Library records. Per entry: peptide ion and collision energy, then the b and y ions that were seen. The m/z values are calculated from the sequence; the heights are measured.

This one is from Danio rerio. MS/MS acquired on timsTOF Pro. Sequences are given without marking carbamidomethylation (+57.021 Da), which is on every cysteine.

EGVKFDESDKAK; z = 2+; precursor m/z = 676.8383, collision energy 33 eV
218.150 : 20 [y2]
286.140 : 3 [b3]
346.245 : 11 [y3]
414.235 : 6 [b4]
461.272 : 11 [y4]
548.304 : 9 [y5]
561.303 : 16 [b5]
676.330 : 24 [b6]
677.346 : 100 [y6]
792.373 : 20 [y7]
805.373 : 13 [b7]
892.405 : 8 [b8]
939.442 : 11 [y8]
1007.432 : 2 [b9]
1067.537 : 9 [y9]
1135.527 : 3 [b10]

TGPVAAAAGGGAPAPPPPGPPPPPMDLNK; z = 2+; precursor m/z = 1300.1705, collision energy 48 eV
256.129 : 34 [b3]
261.156 : 23 [y2]
374.240 : 86 [y3]
426.235 : 100 [b5]
489.267 : 61 [y4]
497.272 : 30 [b6]
568.309 : 31 [b7]
639.346 : 23 [b8]
696.367 : 21 [b9]
753.389 : 26 [b10]
810.410 : 43 [b11]
814.413 : 27 [y7]
881.448 : 49 [b12]
911.466 : 36 [y8]
978.500 : 34 [b13]
1008.518 : 9 [y9]
1049.537 : 23 [b14]
1162.593 : 25 [y11]
1243.643 : 22 [b16]
1340.696 : 26 [b17]
1550.804 : 34 [y15]

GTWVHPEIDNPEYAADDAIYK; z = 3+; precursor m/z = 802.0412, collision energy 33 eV
310.176 : 44 [y2]
345.156 : 14 [b3]
423.260 : 81 [y3]
444.224 : 57 [b4]
494.297 : 65 [y4]
515.248 : 57 [y9^2+]
518.248 : 56 [b9^2+]
575.270 : 71 [b10^2+]
581.283 : 58 [b5]
609.324 : 12 [y5]
623.796 : 86 [b11^2+]
628.296 : 82 [y11^2+]
678.336 : 15 [b6]
685.317 : 58 [y12^2+]
688.318 : 68 [b12^2+]
724.351 : 100 [y6]
769.849 : 79 [b13^2+]
795.388 : 83 [y7]
799.373 : 15 [y14^2+]
805.368 : 29 [b14^2+]
807.378 : 18 [b7]
840.886 : 12 [b15^2+]
863.894 : 12 [y15^2+]
866.425 : 82 [y8]
912.420 : 40 [y16^2+]
920.462 : 18 [b8]
955.913 : 43 [b17^2+]
980.950 : 49 [y17^2+]
1029.489 : 64 [y9]
1030.484 : 79 [y18^2+]
1035.489 : 21 [b9]
1129.505 : 46 [b20^2+]
1149.532 : 17 [b10]
1158.531 : 31 [y10]
1255.584 : 44 [y11]
1375.628 : 18 [b12]

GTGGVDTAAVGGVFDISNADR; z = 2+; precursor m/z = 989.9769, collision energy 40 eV
273.119 : 43 [b4]
290.146 : 42 [y2]
361.183 : 100 [y3]
372.188 : 39 [b5]
475.226 : 59 [y4]
487.215 : 49 [b6]
562.258 : 64 [y5]
588.262 : 73 [b7]
659.299 : 59 [b8]
675.342 : 16 [y6]
730.337 : 46 [b9]
790.369 : 64 [y7]
829.405 : 65 [b10]
886.427 : 12 [b11]
937.437 : 50 [y8]
943.448 : 24 [b12]
1036.506 : 27 [y9]
1042.516 : 30 [b13]
1093.527 : 64 [y10]
1150.549 : 30 [y11]
1189.585 : 12 [b14]
1249.617 : 34 [y12]
1320.654 : 35 [y13]
1689.808 : 12 [b19]

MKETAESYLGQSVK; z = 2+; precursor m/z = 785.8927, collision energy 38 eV
246.181 : 23 [y2]
260.143 : 82 [b2]
333.213 : 51 [y3]
389.185 : 100 [b3]
461.272 : 6 [y4]
490.233 : 31 [b4]
518.293 : 50 [y5]
561.270 : 28 [b5]
631.377 : 81 [y6]
690.313 : 55 [b6]
777.345 : 21 [b7]
794.441 : 13 [y7]
881.473 : 7 [y8]
940.408 : 18 [b8]
1010.515 : 59 [y9]
1053.492 : 7 [b9]
1081.552 : 30 [y10]
1110.514 : 40 [b10]
1182.600 : 27 [y11]
1238.572 : 6 [b11]
1311.643 : 39 [y12]

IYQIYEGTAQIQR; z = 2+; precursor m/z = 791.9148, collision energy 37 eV
277.155 : 20 [b2]
303.178 : 14 [y2]
405.213 : 100 [b3]
416.262 : 21 [y3]
518.297 : 69 [b4]
544.320 : 18 [y4]
615.357 : 3 [y5]
681.361 : 18 [b5]
716.405 : 19 [y6]
773.426 : 90 [y7]
810.403 : 22 [b6]
867.425 : 9 [b7]
902.469 : 71 [y8]
968.472 : 4 [b8]
1039.510 : 3 [b9]
1065.532 : 45 [y9]
1167.568 : 3 [b10]
1178.616 : 27 [y10]
1306.675 : 5 [y11]

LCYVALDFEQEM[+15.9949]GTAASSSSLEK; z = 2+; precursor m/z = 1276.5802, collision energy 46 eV
274.122 : 43 [b2]
276.155 : 9 [y2]
389.239 : 58 [y3]
437.185 : 73 [b3]
476.271 : 43 [y4]
536.254 : 43 [b4]
563.304 : 12 [y5]
607.291 : 54 [b5]
650.336 : 22 [y6]
720.375 : 95 [b6]
737.368 : 91 [y7]
808.405 : 47 [y8]
835.402 : 76 [b7]
879.442 : 23 [y9]
980.490 : 20 [y10]
982.470 : 59 [b8]
1037.511 : 100 [y11]
1111.513 : 35 [b9]
1184.546 : 72 [y12]
1239.571 : 41 [b10]
1313.589 : 10 [y13]
1368.614 : 48 [b11]
1441.647 : 9 [y14]
1570.690 : 40 [y15]
1572.671 : 45 [b13]
1673.719 : 11 [b14]

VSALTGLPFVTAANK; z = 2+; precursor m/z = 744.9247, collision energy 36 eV
258.145 : 100 [b3]
403.230 : 40 [y4]
472.277 : 27 [b5]
504.278 : 39 [y5]
529.298 : 61 [b6]
603.346 : 30 [y6]
642.382 : 41 [b7]
750.414 : 21 [y7]
847.467 : 28 [y8]
960.551 : 8 [y9]
985.572 : 8 [b10]
1017.573 : 9 [y10]
1118.620 : 9 [y11]

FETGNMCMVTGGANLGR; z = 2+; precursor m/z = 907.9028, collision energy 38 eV
232.140 : 31 [y2]
277.118 : 18 [b2]
345.224 : 16 [y3]
378.166 : 15 [b3]
435.187 : 9 [b4]
459.267 : 22 [y4]
530.305 : 26 [y5]
549.230 : 17 [b5]
587.326 : 38 [y6]
644.347 : 39 [y7]
680.271 : 23 [b6]
745.395 : 100 [y8]
840.302 : 14 [b7]
844.464 : 30 [y9]
971.342 : 12 [b8]
975.504 : 37 [y10]
1070.410 : 19 [b9]
1135.535 : 21 [y11]
1171.458 : 5 [b10]
1266.575 : 3 [y12]
1380.618 : 3 [y13]
1437.640 : 7 [y14]
1538.687 : 4 [y15]

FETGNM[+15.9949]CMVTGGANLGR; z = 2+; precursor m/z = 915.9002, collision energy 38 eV
232.140 : 33 [y2]
277.118 : 68 [b2]
345.224 : 40 [y3]
378.166 : 38 [b3]
435.187 : 18 [b4]
459.267 : 67 [y4]
530.305 : 100 [y5]
549.230 : 20 [b5]
587.326 : 18 [y6]
644.347 : 95 [y7]
696.266 : 18 [b6]
745.395 : 97 [y8]
844.464 : 33 [y9]
856.296 : 45 [b7]
975.504 : 80 [y10]
987.337 : 15 [b8]
1086.405 : 17 [b9]
1135.535 : 20 [y11]
1282.570 : 15 [y12]
1301.496 : 43 [b12]

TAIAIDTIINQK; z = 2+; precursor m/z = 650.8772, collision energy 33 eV
286.176 : 50 [b3]
357.213 : 94 [b4]
389.214 : 73 [y3]
470.297 : 38 [b5]
502.298 : 53 [y4]
585.324 : 43 [b6]
615.382 : 36 [y5]
686.372 : 53 [b7]
716.430 : 20 [y6]
799.456 : 23 [b8]
831.457 : 100 [y7]
944.541 : 56 [y8]
1015.578 : 73 [y9]
1128.662 : 22 [y10]

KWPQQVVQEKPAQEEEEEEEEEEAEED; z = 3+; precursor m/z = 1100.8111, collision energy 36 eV
263.087 : 19 [y2]
392.130 : 93 [y3]
463.167 : 37 [y4]
562.298 : 61 [b9^2+]
592.210 : 86 [y5]
626.346 : 100 [b10^2+]
721.252 : 56 [y6]
767.420 : 15 [b6]
774.420 : 73 [b13^2+]
866.488 : 15 [b7]
967.984 : 42 [b16^2+]
994.547 : 15 [b8]
1032.505 : 66 [b17^2+]
1089.422 : 80 [y18^2+]
1097.027 : 17 [b18^2+]
1108.380 : 20 [y9]
1123.589 : 56 [b9]
1161.548 : 44 [b19^2+]
1267.507 : 58 [y21^2+]
1419.633 : 73 [b23^2+]
1455.152 : 15 [b24^2+]
1493.626 : 90 [y25^2+]
1519.673 : 64 [b25^2+]

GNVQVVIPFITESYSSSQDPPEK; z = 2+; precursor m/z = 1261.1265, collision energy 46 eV
271.140 : 39 [b3]
373.208 : 13 [y3]
399.199 : 23 [b4]
470.261 : 83 [y4]
498.267 : 22 [b5]
585.288 : 14 [y5]
597.336 : 46 [b6]
710.420 : 100 [b7]
713.346 : 28 [y6]
800.378 : 7 [y7]
807.472 : 15 [b8]
887.411 : 25 [y8]
954.541 : 8 [b9]
974.443 : 15 [y9]
1067.625 : 21 [b10]
1137.506 : 13 [y10]
1224.538 : 28 [y11]
1297.715 : 10 [b12]

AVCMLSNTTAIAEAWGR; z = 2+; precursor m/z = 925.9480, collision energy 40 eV
331.143 : 100 [b3]
418.220 : 64 [y3]
462.184 : 56 [b4]
489.257 : 89 [y4]
575.268 : 73 [b5]
618.299 : 80 [y5]
662.300 : 36 [b6]
689.337 : 92 [y6]
776.343 : 34 [b7]
802.421 : 45 [y7]
873.458 : 44 [y8]
877.391 : 9 [b8]
974.505 : 47 [y9]
978.438 : 33 [b9]
1075.553 : 11 [y10]
1162.559 : 35 [b11]
1189.596 : 58 [y11]
1276.628 : 20 [y12]
1362.639 : 9 [b13]
1389.712 : 36 [y13]